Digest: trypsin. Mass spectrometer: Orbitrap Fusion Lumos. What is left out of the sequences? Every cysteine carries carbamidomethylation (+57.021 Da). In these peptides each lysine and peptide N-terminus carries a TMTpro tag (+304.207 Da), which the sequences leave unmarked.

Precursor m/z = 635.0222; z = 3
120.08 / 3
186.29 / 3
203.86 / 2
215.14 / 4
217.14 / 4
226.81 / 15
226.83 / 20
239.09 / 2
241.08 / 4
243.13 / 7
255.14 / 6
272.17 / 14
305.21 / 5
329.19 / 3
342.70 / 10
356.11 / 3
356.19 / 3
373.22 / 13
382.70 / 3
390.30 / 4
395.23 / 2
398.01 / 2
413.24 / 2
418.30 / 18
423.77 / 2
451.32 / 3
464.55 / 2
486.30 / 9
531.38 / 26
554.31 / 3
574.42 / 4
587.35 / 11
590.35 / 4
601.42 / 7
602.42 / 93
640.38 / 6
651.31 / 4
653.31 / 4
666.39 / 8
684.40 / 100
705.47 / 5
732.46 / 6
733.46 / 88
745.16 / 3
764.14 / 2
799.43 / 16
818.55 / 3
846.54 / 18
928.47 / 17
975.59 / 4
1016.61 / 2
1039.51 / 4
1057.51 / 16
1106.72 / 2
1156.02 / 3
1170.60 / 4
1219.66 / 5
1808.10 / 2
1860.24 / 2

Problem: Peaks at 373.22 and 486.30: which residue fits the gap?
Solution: It works out to 113.08, which fits leucine or isoleucine (L/I) (residue mass 113.08).

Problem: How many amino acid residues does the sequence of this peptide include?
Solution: 14 amino acid residues.

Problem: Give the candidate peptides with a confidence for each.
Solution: LLAMLEEDPTLTPR
Match probability: 0.99
Alternatives: none

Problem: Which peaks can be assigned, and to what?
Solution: 272.17 = y2, 373.22 = y3, 486.30 = y4, 587.35 = y5, 684.40 = y6, 342.70 = y6^2, 799.43 = y7, 928.47 = y8, 1057.51 = y9, 1170.60 = y10, 418.30 = b1, 531.38 = b2, 602.42 = b3, 733.46 = b4, 846.54 = b5, 975.59 = b6, 1219.66 = b8, 255.14 = y2-NH3, 356.19 = y3-NH3, 666.39 = y6-H2O, 1039.51 = y9-H2O, 390.30 = a1, 574.42 = a3, 705.47 = a4, 818.55 = a5, 215.14 = int(TL), 243.13 = int(LE), 413.24 = int(PTLT), 305.21 = intact tag

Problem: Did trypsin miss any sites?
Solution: Count: 0.